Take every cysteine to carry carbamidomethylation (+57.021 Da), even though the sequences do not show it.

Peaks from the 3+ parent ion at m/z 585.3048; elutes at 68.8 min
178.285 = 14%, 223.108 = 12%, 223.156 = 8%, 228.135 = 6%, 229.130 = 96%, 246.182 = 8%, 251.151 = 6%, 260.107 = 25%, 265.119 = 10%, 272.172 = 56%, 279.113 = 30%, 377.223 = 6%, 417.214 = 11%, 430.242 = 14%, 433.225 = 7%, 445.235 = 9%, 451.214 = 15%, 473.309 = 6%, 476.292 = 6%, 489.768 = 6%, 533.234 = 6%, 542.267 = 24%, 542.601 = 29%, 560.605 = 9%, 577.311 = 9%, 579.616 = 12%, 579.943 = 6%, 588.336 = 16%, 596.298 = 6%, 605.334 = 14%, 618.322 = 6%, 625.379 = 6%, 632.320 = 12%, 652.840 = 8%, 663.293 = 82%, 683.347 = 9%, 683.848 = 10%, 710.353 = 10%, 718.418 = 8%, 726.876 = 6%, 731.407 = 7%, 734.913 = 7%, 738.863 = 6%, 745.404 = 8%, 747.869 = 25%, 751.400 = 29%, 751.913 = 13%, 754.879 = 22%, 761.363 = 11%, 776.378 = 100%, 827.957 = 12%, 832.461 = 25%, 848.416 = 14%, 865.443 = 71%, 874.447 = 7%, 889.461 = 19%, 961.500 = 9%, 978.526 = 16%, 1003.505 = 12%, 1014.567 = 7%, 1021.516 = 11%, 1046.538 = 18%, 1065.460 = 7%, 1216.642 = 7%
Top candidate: RMYPDILNYDQVVK, very high
Modified residues: none | Molecular formula: C79H124N20O23S | Theoretical neutral mass: 1752.8869 Da | Error: +3.2 ppm | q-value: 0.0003 | Measured neutral mass: 1752.893 Da | Order not fixed by the main ion series: R1-Y3, P4-D5, Q11-V12, V13-K14
What each peak is:
* 246.182 = y2+ +VK
* 473.309 = y4+ +QV
* 588.336 = y5+ +D
* 751.400 = y6+ +Y
* 865.443 = y7+ +N
* 433.225 = y7++
* 978.526 = y8+ +L
* 489.768 = y8++
* 451.214 = b3+ +RMY
* 663.293 = b5+ +PD
* 776.378 = b6+ +I
* 889.461 = b7+ +L
* 445.235 = b7++
* 1003.505 = b8+ +N
* 848.416 = y7-NH3+
* 961.500 = y8-NH3+

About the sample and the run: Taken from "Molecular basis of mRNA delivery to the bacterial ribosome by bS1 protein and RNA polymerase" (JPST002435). Sample species: Escherichia coli. Experimental condition: fraction: peptide SEC fraction 10. Proteolytic enzyme: trypsin. Instrument: Orbitrap Fusion Lumos, HCD.